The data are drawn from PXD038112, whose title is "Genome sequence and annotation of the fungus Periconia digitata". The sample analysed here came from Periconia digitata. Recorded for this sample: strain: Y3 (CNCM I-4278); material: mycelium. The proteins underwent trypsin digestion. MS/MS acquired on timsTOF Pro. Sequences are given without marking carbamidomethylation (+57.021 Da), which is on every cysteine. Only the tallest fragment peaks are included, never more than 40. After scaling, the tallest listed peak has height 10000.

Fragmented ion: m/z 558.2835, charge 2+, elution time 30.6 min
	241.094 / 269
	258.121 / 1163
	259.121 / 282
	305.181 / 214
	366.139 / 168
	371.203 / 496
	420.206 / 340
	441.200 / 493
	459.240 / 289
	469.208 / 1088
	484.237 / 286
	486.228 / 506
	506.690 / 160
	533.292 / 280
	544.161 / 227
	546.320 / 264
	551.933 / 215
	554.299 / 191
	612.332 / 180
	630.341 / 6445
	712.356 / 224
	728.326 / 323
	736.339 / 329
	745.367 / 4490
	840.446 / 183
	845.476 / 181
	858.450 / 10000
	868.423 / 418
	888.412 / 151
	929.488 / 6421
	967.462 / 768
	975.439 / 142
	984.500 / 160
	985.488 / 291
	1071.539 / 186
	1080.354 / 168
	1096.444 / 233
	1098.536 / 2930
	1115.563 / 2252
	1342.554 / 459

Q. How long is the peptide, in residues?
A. It contains 10 residues.

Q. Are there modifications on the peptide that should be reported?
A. Negative.

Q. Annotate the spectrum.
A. y8 = 858.450; y6 = 630.341; y9 = 929.488; y7 = 745.367; prec = 1115.563; b2 = 258.121; b4 = 486.228; b3 = 371.203; b8 = 868.423; y4 = 420.206; internal-PIDGT = 484.237; y5 = 533.292; y3 = 305.181; y8-H2O = 840.446; y6-H2O = 612.332

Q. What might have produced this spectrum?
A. WALDPIDGTK (confidence 99%)